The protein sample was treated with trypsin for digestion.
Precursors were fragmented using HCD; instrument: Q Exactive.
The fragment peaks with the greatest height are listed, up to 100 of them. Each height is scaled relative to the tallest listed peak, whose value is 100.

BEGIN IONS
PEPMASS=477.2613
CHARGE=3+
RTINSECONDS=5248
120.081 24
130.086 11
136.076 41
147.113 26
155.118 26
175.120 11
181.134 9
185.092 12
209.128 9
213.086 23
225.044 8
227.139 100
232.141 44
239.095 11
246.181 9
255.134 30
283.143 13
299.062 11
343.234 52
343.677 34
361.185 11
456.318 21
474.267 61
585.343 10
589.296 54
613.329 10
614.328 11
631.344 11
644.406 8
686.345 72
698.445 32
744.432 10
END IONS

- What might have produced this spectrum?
  - (+26)-KIEFSLPDLEGR, 90%

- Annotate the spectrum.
  120.081 imm. F
155.118 b1
175.120 y1
185.092 internal PD-CO
213.086 internal PD
232.141 y2
343.677 y6 2+
361.185 y3
474.267 y4
589.296 y5
613.329 b5-H2O
614.328 b5-NH3
631.344 b5
686.345 y6
744.432 b6

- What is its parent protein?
  26S proteasome regulatory subunit 7 (PSMC2, P35998), residues 340 to 351.

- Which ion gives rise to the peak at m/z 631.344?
  m/z 631.344 represents b5, namely the first 5 residues (KIEFS), charge 1+.

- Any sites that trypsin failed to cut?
  Yes, 1: after K1.

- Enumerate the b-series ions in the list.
  b1, b5 and b6.